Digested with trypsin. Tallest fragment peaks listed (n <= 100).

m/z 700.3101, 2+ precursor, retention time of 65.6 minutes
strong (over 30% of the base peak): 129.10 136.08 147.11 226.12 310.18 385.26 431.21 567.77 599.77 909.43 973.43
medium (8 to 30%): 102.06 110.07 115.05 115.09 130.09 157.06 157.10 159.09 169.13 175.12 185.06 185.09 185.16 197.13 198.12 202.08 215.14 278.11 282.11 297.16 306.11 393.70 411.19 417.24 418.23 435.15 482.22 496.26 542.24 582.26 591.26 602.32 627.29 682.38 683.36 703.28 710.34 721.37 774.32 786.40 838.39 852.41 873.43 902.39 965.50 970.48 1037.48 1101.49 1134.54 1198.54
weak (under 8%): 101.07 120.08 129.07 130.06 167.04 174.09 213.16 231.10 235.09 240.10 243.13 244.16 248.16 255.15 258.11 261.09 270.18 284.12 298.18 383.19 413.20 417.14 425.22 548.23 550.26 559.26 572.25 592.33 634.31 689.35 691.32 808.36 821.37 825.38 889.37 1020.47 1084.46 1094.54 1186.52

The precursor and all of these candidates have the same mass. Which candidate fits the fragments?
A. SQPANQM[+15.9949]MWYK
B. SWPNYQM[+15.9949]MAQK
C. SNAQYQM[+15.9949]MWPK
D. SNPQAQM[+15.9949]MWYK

Choose D, SNPQAQM[+15.9949]MWYK. The b and y ions that match come to 6 for A, 1 for B, 5 for C and 11 for D.

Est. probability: 0.95
Peak annotations:
147.11,y1
310.18,y2
496.26,y3
627.29,y4
774.32,y5
902.39,y6
973.43,y7
1101.49,y8
1198.54,y9
599.77,y9^2+
202.08,b2
129.10,y1-18
130.09,y1-17
838.39,y6-64
909.43,y7-64
1037.48,y8-64
1084.46,y8-17
1134.54,y9-64
567.77,y9-64^2+
591.26,y9-17^2+
185.06,b2-17
282.11,b3-17
174.09,a2
297.16,int(PQA)
425.22,int(PQAQ)
572.25,int(PQAQM[+15.9949])
101.07,Imm-Q
136.08,Imm-Y
159.09,Imm-W